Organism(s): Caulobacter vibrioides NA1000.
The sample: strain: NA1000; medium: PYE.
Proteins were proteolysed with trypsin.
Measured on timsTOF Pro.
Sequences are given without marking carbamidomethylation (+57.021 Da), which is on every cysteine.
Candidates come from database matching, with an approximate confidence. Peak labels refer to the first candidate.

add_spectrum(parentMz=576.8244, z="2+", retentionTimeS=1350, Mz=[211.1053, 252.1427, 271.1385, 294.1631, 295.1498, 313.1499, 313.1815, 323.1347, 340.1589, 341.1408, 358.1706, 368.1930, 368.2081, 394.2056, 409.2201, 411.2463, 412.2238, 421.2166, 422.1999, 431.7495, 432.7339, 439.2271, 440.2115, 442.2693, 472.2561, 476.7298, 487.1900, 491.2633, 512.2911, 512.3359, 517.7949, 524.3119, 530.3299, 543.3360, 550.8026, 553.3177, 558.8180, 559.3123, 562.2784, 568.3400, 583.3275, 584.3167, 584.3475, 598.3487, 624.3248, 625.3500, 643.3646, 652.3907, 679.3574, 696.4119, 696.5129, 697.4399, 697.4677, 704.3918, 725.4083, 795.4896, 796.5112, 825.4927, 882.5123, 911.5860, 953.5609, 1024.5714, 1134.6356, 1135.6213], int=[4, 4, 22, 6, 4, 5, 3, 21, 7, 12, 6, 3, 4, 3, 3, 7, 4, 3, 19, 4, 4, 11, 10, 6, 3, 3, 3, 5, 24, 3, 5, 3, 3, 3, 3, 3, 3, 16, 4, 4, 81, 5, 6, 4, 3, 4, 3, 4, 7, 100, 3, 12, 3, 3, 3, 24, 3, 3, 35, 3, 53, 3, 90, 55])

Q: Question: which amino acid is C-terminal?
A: It is arginine (R).

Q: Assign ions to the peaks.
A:
411.2463	y3
512.2911	y4
583.3275	y5
696.4119	y6
882.5123	y8
271.1385	b3
358.1706	b4
295.1498	y2-17
340.1589	b4-18
341.1408	b4-17
439.2271	b5-18
440.2115	b5-17
409.2201	internal ATVH

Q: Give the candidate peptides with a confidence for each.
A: QAASVLATVHR, 99%

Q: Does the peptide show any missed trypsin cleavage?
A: None were missed.

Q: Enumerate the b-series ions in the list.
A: b3 and b4.